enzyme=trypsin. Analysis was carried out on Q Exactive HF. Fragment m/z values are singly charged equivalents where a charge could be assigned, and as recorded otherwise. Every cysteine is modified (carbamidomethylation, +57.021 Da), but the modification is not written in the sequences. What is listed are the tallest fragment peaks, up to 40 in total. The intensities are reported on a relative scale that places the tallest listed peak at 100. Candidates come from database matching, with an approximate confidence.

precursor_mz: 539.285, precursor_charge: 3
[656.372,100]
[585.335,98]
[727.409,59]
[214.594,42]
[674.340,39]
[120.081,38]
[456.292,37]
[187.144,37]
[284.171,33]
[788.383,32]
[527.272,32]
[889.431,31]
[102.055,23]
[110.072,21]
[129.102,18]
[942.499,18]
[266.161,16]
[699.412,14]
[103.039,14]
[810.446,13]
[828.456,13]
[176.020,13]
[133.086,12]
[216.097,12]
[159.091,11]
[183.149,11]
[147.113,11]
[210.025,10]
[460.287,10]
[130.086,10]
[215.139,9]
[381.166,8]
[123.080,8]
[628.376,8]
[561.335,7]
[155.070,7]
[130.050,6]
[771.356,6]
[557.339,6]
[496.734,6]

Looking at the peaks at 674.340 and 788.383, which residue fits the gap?
Here the gap is 114.043, a match for asparagine (N) with its residue mass of 114.043.

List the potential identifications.
RLSVEAATNFGWHK, probability 0.99

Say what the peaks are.
immonium E	102.06
immonium H	110.07
immonium F	120.08
y1-H2O	129.10
y1-NH3	130.09
y1	147.11
immonium W	159.09
internal TN	216.10
y2-H2O	266.16
y2	284.17
internal GWH	381.17
b4	456.29
y4	527.27
a5	557.34
b5	585.34
a6	628.38
b6	656.37
y5	674.34
a7	699.41
b7	727.41
y6-NH3	771.36
y6	788.38
b8-H2O	810.45
b8	828.46
y7	889.43
b9	942.50